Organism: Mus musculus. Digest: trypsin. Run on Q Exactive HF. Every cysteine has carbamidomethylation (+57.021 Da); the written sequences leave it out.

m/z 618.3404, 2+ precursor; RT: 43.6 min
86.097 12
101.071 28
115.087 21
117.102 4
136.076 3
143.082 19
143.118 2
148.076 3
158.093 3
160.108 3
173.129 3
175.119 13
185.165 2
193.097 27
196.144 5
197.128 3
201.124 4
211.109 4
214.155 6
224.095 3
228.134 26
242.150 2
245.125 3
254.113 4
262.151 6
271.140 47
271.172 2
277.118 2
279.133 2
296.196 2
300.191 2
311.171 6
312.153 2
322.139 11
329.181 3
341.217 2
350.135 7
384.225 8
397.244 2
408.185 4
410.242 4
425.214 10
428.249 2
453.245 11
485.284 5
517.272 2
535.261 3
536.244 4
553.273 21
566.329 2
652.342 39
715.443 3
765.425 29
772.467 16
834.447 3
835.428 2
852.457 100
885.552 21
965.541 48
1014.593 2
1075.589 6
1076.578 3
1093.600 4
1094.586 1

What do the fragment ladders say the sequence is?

The precursor at m/z 618.3404, charge 2+, has a neutral mass of 1234.666 Da.

Reading from the C-terminal end, the y series starts at water plus a proton (19.018):
y1 175.119: +156.101 = R
y2 262.151: +87.032 = S
y3 425.214: +163.063 = Y
y4 553.273: +128.059 = Q
y5 652.342: +99.069 = V
y6 765.425: +113.083 = L/I
y7 852.457: +87.032 = S
y8 965.541: +113.084 = L/I
y9 1093.600: +128.059 = Q
Remainder from the last y ion to MH+: 142.07 = possibly A + A

From the N-terminus, the b series, with one proton (1.007) as its origin:
b? 143.082: +142.075 = possibly A + A
b? 271.140: +128.058 = Q
b? 384.225: +113.085 = L/I

Partial sequence: <142.075>QLSLVQYSR. Any L could be I.

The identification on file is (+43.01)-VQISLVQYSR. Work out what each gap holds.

142.075 Da is (+43.01)-V, whose residues add up to 142.074.
The whole peptide comes to 1234.667 Da, against 1234.666 measured.

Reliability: probable
Interpreted peaks: {"852.457": "y7", "965.541": "y8", "271.140": "b2", "652.342": "y5", "765.425": "y6", "101.071": "Imm-Q", "228.134": "int. VQ", "553.273": "y4", "115.087": "a1", "143.082": "b1", "175.119": "y1", "86.097": "Imm-L/I", "453.245": "b4-H2O", "425.214": "y3", "384.225": "b3", "262.151": "y2", "1075.589": "y9-H2O", "311.171": "int. QIS-H2O", "214.155": "int. QI-CO", "201.124": "int. IS", "536.244": "y4-NH3", "254.113": "b2-NH3", "408.185": "y3-NH3", "1093.600": "y9", "1076.578": "y9-NH3", "834.447": "y7-H2O", "329.181": "int. QIS", "173.129": "int. IS-CO", "136.076": "Imm-Y", "535.261": "y4-H2O", "158.093": "y1-NH3", "245.125": "y2-NH3", "242.150": "int. QI", "341.217": "int. LVQ", "428.249": "int. SLVQ", "566.329": "b5-H2O", "300.191": "int. SLV", "835.428": "y7-NH3"}